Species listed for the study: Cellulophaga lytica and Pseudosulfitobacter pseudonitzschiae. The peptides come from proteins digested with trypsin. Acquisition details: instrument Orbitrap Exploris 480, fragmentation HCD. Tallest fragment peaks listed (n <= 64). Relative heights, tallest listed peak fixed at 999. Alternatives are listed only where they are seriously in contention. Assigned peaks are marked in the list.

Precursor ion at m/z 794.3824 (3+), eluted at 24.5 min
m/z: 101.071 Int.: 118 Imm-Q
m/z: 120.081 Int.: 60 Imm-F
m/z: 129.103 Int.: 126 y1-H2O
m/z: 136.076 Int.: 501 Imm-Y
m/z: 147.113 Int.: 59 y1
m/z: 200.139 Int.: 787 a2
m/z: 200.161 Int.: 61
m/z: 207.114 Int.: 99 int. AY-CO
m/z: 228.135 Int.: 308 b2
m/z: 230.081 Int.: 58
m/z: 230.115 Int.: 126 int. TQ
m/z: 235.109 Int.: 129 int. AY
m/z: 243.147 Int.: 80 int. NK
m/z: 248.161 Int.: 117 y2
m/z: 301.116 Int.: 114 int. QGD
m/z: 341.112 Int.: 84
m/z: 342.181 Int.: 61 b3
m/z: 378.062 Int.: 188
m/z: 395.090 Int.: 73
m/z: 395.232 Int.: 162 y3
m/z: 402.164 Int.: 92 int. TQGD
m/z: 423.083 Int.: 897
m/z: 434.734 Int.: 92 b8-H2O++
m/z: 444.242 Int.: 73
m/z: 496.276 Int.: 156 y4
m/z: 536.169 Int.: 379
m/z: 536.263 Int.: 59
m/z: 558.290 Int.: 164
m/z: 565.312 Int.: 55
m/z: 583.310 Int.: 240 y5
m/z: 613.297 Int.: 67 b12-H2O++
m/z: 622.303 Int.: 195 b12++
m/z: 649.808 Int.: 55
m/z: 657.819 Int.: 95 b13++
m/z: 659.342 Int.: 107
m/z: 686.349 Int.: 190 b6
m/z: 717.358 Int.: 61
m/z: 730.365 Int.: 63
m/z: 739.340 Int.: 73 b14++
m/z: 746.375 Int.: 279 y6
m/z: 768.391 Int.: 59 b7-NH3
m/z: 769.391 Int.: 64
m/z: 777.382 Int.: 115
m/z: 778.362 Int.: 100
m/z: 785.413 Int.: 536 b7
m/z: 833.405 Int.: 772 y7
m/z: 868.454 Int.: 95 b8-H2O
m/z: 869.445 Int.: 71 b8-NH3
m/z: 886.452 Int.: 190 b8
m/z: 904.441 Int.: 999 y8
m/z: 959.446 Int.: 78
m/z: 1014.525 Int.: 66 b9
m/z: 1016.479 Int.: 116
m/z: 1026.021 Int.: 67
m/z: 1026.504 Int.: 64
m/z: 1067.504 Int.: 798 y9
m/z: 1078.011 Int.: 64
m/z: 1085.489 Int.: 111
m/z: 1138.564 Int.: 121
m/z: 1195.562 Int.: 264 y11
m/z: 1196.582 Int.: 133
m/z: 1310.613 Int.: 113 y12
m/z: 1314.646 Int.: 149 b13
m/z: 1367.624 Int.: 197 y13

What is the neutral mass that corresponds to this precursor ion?
Taking the proton mass 1.00728 off the m/z and then multiplying by 3 gives 2380.125 Da.

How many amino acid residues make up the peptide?
Peptide length = 22 residues.

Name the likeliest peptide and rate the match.
NINKSEVTQGDGAYASYSTFTK (prob. 0.99)

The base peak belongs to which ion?
The identity of the m/z 904.441 peak is y8: the last 8 residues (ASYSTFTK), charge 1+.